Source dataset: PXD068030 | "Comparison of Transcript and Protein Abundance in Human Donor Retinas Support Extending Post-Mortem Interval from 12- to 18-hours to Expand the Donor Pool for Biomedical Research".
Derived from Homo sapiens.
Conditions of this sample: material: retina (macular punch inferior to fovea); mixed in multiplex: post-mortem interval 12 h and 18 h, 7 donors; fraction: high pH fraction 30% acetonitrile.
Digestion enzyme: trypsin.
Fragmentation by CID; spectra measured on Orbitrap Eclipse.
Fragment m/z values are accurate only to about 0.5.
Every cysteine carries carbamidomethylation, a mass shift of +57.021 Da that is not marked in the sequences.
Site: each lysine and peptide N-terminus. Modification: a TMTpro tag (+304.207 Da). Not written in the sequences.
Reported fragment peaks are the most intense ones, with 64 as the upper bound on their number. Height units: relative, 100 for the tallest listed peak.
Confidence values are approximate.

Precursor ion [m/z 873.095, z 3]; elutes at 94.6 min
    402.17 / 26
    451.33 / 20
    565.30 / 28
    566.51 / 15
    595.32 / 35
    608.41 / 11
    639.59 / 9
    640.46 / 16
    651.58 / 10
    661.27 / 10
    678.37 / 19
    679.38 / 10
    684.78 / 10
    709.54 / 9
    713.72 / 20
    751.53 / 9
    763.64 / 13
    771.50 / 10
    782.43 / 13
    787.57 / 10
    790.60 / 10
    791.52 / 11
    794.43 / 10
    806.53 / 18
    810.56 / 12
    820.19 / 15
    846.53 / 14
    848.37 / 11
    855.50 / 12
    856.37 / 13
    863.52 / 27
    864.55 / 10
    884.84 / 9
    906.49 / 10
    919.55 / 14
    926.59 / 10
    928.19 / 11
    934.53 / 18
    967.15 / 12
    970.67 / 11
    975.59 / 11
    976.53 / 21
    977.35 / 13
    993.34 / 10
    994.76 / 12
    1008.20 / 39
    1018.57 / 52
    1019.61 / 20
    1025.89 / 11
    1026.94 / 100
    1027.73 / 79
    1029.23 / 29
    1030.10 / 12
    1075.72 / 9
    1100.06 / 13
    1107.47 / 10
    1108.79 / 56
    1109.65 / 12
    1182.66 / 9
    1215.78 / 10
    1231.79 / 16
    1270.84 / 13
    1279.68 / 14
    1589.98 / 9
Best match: QDGNEAVGGFFSQIGQLYM(ox)VH (prob. 99%)
Modified residues: oxidation on M19 | Molecular formula: C110[13C]7H174N28[15N]2O36S | Monoisotopic mass: 2616.2603 Da | Matched intensity: 44% | Backbone bonds with an ion: 12 of 20 | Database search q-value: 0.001 | Organism: Homo sapiens | Observed mass: 2616.263 Da | Cleavage: one end was not made by the enzyme | Order not shown by the fragments: Q1-E5, G9-F10, F11-Q13, M19-V20
Interpreted peaks:
mz,ion
402.17,y3
565.30,y4
640.46,b10^2
678.37,y5
679.38,y5 13C
806.53,y6
848.37,b5
863.52,y7
864.55,y7 13C
906.49,b15^2
919.55,b6
970.67,b16^2
976.53,y8
977.35,y8 13C
1018.57,b7
1019.61,b7 13C
1026.94,b17^2
1075.72,b8
1108.79,b18^2
1231.79,b20^2
1279.68,b10